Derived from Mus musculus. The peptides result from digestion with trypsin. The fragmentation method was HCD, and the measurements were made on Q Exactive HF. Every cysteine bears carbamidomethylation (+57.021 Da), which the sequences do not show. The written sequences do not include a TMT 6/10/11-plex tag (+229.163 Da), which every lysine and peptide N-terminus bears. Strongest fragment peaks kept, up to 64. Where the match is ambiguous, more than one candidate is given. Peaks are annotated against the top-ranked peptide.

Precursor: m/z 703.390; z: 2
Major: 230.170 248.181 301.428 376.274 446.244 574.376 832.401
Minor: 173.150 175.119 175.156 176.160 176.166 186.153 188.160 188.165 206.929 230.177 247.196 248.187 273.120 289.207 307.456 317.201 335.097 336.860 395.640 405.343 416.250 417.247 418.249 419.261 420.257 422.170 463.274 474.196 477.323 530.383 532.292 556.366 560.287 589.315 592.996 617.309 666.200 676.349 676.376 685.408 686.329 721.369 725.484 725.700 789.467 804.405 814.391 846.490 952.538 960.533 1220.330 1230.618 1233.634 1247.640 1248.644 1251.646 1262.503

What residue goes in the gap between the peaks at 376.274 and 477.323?
That is a gap of 101.049, so it matches threonine (T) (residue mass 101.048).

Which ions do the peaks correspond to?
376.274  y1
477.323  y2
574.376  y3
789.467  y5
846.490  y6
960.533  y7
317.201  b1
446.244  b2
560.287  b3
617.309  b4
832.401  b6
556.366  y3-H2O
685.408  y4-NH3
686.329  b5-H2O
814.391  b6-H2O
289.207  a1
418.249  a2
532.292  a3
589.315  a4
804.405  a6
273.120  int. GSQ
230.170  cleaved tag

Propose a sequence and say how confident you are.
SENGSQPTK, probability 99%

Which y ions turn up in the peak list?
y1, y2, y3, y5, y6 and y7.

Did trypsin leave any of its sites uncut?
No, none.